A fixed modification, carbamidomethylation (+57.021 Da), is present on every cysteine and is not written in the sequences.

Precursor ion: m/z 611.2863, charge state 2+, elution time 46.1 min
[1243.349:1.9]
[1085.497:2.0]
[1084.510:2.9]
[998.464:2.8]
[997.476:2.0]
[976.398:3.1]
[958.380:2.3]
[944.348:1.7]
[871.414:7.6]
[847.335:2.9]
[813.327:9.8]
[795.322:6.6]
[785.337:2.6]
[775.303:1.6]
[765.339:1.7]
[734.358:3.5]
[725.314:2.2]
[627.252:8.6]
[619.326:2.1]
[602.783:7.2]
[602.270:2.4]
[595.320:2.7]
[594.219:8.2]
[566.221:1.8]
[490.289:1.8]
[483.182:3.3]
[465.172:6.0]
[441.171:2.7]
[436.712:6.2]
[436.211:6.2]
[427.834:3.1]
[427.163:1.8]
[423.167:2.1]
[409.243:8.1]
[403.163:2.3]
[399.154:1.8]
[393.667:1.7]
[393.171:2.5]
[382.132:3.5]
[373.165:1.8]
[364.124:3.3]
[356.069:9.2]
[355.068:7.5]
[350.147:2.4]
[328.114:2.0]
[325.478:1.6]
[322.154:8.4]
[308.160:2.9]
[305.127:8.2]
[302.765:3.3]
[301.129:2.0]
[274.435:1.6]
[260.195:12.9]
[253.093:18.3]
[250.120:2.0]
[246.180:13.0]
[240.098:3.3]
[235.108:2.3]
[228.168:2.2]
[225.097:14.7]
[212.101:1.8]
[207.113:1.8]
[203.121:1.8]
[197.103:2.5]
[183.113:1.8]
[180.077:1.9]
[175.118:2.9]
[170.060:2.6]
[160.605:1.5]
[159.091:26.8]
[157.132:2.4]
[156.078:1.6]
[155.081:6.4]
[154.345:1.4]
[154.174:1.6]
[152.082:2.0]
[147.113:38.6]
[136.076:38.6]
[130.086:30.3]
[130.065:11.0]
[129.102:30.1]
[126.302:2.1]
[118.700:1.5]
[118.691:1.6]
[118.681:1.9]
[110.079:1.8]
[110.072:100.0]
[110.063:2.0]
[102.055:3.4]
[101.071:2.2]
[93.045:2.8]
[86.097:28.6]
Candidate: HSSEWWYVK
Confidence: 99%
Modified residues: none; Elemental formula: C59H76N14O15; Error: -2.8 ppm; From protein: Titin (sls, Q9I7U4); Location: 16442-16450; Protein's organism: Drosophila melanogaster
Peak annotations:
mz,ion
147.113,y1
246.180,y2
409.243,y3
595.320,y4
997.476,y7
1084.510,y8
225.097,b2
441.171,b4
627.252,b5
813.327,b6
976.398,b7
129.102,y1-H2O
130.086,y1-NH3
228.168,y2-H2O
423.167,b4-H2O
305.127,b5-H2O++
795.322,b6-H2O
958.380,b7-H2O
197.103,a2
785.337,a6
322.154,WY-CO internal
350.147,WY internal
373.165,WW internal
403.163,SEW internal
102.055,imm(E)
110.072,imm(H)
136.076,imm(Y)
159.091,imm(W)

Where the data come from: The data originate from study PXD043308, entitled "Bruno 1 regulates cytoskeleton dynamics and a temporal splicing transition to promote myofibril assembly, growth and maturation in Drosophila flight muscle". Species of origin: Drosophila melanogaster. The study examines how the CELF family RNA-binding protein Bruno 1 (Bru1) controls myofibril assembly, growth and maturation and a developmental splicing transition in Drosophila indirect flight muscle. Whole-proteome label-free mass spectrometry compared control (w1118) and bru1 mutant (bru1M2) flight muscle at 72 h after puparium formation and in 1-day adults, with 4 biological replicates per genotype, alongside mRNA-Seq. Experimental condition: material: flight muscle. Protease used: trypsin. Instrument: Q Exactive HF; fragmentation: HCD.